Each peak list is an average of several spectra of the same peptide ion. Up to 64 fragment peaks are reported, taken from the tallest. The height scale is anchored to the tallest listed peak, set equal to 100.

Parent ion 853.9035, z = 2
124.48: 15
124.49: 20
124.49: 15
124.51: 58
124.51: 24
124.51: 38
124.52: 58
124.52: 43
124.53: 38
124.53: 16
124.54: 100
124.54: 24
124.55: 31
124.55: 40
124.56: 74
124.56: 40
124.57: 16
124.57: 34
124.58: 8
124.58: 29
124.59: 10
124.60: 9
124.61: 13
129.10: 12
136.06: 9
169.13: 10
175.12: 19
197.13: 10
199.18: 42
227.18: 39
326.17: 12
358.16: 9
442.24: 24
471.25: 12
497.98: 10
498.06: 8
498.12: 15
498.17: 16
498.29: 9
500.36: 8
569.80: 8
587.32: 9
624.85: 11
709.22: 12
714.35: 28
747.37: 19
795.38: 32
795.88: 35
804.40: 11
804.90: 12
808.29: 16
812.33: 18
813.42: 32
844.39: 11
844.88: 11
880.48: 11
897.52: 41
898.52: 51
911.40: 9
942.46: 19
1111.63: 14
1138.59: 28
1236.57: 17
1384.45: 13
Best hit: LLEDPVEVSANPS(+79.97)TR (possible, 50%); alternatively LLEDPVEVSANPST(+79.97)R (unlikely, 35%); alternatively LLEDPVEVS(+79.97)ANPSTR (unlikely, 15%)
Positional isomers that this scan does not fully resolve.
Source protein: ATP-dependent RNA helicase SrmB (srmB, P21507); Location: 203-217; Species: Escherichia coli
Marked peaks, taking the likeliest candidate:
y1: 175.12
a2: 199.18
b2: 227.18
internal PVE: 326.17
internal LED: 358.16
y4-H3PO4: 442.24
b4: 471.25
y11-H3PO4²⁺: 569.80
y7-H3PO4: 714.35
y7: 812.33
y8-H3PO4: 813.42
y8: 911.40
y9-H3PO4: 942.46
y11-H3PO4: 1138.59
y11: 1236.57

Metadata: Source organism: Escherichia coli. Fragmentation was carried out by HCD.